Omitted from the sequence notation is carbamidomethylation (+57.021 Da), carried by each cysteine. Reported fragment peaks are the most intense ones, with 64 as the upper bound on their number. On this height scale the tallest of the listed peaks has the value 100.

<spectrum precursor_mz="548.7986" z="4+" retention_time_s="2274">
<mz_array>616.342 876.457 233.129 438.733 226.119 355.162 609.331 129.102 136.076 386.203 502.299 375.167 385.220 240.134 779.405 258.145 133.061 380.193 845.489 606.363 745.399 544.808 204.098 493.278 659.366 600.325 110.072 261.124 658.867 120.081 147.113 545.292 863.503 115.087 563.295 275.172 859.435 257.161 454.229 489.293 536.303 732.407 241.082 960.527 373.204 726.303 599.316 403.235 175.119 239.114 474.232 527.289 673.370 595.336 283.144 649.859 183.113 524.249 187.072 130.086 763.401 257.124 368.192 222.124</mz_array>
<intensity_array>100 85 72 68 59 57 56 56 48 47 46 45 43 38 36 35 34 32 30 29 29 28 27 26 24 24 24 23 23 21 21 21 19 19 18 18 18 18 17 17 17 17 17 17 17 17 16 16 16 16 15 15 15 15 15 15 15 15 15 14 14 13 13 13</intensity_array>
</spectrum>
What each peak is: y1 +K = 147.113; y2 +Q = 275.172; y3 +Q = 403.235; y4 +V = 502.299; y5 +N = 616.342; y6 +Y = 779.405; y7 +P = 876.457; y7^2+ = 438.733; b2 +EK = 258.145; b7 = 863.503; b9^2+ +PQ = 544.808; b10^2+ +E = 609.331; b11^2+ +V = 658.867; y1-H2O = 129.102; y1-NH3 = 130.086; y2-H2O = 257.161; y3-H2O = 385.220; y3-NH3 = 386.203; y5-NH3 = 599.316; y7-NH3 = 859.435; b2-H2O = 240.134; b6-H2O = 732.407; b7-H2O = 845.489; b10-H2O^2+ = 600.325; b11-H2O^2+ = 649.859; int. PQ = 226.119; int. PY-CO = 233.129; int. QQ = 257.124; int. PY = 261.124; int. PQE = 355.162; int. PYN = 375.167; int. LEH = 380.193; int. PQEV = 454.229; int. VPYN = 474.232; int. LLEH = 493.278; immonium H = 110.072; immonium Y = 136.076; b11^2+ M+1 = 659.366
Putative peptide: EKLLEHLPQEVPYNVQQK
Assignment confidence: 0.99
PTMs: none | Formula: C99H158N26O30 | Mass error: +0.7 ppm | Protein match: GTPase Era, mitochondrial (ERAL1, O75616) | Residues: 354-371 | Taxon: Homo sapiens | Precursor neutral mass: 2191.165 Da | Stretches of unproven order: E1-K2, L3-L7, P8-Q9

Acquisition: Organism(s): Homo sapiens. The proteins were cleaved with trypsin. Peptide fragmentation: HCD.